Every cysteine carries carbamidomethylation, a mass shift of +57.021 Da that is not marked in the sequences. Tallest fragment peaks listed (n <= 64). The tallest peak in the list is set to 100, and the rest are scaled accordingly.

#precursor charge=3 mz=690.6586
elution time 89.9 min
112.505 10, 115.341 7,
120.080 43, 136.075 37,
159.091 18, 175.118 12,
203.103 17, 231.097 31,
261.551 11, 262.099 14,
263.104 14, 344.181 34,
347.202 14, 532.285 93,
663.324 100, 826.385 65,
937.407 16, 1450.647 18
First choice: TELLYSFFDQYMGQATR
ID confidence: 99%
Competing matches: -
Molecular formula: C94H136N22O29S
Monoisotopic mass: 2068.9564 Da
Intensity explained: 89%
Bonds covered: 8 of 16
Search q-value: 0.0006
Residues the ladder does not order: T1-E2, L4-Y5, S6-Q10, G13-Q14, A15-T16
Interpreted peaks:
663.324  y6
532.285  y5
826.385  y7
120.080  imm. F
136.075  imm. Y
344.181  b3
231.097  b2
1450.647  y12
203.103  a2
937.407  y8-NH3
263.104  internal-FD
347.202  y3
175.118  y1

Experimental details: The sample is from Lepeophtheirus salmonis. Sample details: material: cement (egg string material); time: adult female; extract: SDS-PAGE gel band at 100 kDa. The digesting enzyme was trypsin. Spectra were recorded on Orbitrap Eclipse using HCD fragmentation.